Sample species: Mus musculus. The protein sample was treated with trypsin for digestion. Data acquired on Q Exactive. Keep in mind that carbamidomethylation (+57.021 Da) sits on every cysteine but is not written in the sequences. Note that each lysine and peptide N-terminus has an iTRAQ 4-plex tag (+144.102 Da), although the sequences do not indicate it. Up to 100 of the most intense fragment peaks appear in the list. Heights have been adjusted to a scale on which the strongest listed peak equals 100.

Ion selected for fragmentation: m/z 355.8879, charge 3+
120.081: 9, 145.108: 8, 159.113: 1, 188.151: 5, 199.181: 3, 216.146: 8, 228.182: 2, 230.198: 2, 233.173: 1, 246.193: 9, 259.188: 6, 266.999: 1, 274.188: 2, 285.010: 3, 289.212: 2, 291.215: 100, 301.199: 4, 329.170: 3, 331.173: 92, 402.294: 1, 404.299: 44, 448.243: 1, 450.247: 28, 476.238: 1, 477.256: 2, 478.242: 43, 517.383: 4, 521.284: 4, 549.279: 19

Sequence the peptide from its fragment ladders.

Precursor (3+) at m/z 355.8879: neutral mass 1064.642 Da.

From a start of water plus a proton (19.018), the y ions read from the C-terminal end:
y1 291.215: +272.197 = K(+144.10)
y2 404.299: +113.084 = L/I
y3 517.383: +113.084 = L/I
Subtract the last y ion from the whole peptide (MH+): 548.27 = unidentified residues

b series read N-terminus first; origin at a proton (1.007):
b1 216.146: +215.139 = A with the terminal +144.10
b2 331.173: +115.027 = D
b3 478.242: +147.069 = F
b4 549.279: +71.037 = A
The gap from the last b ion to the whole peptide (MH+, less water) is 498.36, which corresponds to unidentified residues

Match = ADFALIK, mass (calc.) = 1064.647 Da. Telling L from I takes more than these masses.

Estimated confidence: 98%
Annotated peaks: 120.081 [imm(F)]; 145.108 [cleaved tag]; 188.151 [a1]; 216.146 [b1]; 274.188 [y1-NH3]; 291.215 [y1]; 331.173 [b2]; 404.299 [y2]; 450.247 [a3]; 478.242 [b3]; 517.383 [y3]; 521.284 [a4]; 549.279 [b4]